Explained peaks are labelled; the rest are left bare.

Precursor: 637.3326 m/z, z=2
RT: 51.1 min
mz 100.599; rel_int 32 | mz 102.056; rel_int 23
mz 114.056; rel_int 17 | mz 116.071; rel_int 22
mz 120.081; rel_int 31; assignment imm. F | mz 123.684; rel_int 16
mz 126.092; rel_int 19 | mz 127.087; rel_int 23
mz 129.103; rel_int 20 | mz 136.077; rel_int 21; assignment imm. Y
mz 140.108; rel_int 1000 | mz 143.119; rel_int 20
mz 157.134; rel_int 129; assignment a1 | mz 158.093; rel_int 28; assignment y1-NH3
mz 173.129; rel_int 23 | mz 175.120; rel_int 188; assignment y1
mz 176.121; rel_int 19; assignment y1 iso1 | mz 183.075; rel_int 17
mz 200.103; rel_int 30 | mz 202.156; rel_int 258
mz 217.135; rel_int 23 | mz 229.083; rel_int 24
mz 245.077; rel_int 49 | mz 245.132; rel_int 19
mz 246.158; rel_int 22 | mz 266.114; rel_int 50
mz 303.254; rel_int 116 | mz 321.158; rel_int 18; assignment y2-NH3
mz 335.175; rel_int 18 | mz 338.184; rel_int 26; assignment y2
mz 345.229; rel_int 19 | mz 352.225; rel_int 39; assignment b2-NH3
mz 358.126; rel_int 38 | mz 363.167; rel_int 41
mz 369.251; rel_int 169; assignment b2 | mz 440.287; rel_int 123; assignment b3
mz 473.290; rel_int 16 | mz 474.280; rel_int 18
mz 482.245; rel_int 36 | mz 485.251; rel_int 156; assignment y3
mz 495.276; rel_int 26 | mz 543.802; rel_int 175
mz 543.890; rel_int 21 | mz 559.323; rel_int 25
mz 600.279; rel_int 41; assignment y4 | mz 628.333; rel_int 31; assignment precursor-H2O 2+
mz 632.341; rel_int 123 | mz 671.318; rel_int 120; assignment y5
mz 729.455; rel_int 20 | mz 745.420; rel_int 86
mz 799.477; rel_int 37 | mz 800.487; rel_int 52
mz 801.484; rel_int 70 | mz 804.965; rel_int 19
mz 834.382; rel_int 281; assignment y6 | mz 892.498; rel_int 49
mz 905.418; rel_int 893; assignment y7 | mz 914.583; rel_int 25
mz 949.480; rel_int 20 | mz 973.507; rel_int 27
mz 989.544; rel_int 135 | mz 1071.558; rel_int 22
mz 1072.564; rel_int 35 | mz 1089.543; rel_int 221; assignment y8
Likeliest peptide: K[Propionyl]K[Propionyl]AYADFYR (prob. 85%)
Chemical formula: C61H88N14O16; Calculated monoisotopic mass: 1272.6503 Da; Precursor mass error: +0.3 ppm; Matched intensity: 46%; Source protein: Cytochrome c oxidase subunit 6C (COX6C, P09669); Observed mass: 1272.651 Da; Order not shown by the fragments: none

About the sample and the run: The sample analysed here came from Homo sapiens. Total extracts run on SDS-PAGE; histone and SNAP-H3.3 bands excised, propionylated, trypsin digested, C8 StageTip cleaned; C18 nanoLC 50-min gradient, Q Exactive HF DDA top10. Digestion: trypsin. The instrument was Q Exactive HF, and the fragmentation method was HCD.